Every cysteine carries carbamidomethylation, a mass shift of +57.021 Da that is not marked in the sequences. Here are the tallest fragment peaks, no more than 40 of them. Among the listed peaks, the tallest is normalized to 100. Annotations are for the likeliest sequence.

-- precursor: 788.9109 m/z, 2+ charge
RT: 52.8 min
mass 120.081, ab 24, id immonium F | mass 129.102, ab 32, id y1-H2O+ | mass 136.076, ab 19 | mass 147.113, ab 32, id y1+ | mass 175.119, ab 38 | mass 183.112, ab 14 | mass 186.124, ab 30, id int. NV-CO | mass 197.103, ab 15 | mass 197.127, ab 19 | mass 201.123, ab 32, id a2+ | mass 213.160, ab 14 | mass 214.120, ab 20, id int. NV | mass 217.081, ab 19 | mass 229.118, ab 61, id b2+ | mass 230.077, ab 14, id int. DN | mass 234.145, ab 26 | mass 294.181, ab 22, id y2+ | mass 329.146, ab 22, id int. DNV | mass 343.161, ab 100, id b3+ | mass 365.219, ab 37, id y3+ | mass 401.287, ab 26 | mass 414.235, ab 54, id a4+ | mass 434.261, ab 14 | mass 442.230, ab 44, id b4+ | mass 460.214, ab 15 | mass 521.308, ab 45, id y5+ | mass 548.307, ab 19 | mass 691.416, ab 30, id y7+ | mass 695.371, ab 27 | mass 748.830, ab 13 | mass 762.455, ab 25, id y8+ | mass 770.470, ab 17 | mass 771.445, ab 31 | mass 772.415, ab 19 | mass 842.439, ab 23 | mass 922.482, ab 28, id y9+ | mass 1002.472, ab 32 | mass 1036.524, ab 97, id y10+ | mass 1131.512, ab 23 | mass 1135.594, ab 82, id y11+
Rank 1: LDNVVNCAGIGVAFK
Estimated probability: 0.99
Mods: only the fixed ones | Elemental formula: C69H113N19O21S | Calculated monoisotopic mass: 1575.8079 Da | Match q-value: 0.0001 | Protein's organism: Psylliodes chrysocephalus

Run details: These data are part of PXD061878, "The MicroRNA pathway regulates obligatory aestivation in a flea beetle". In terms of species, the sample is from Psylliodes chrysocephalus. Recorded for this sample: material: whole body, adult females (pool of 4). Enzyme: trypsin. Data were collected with HCD fragmentation on Q Exactive.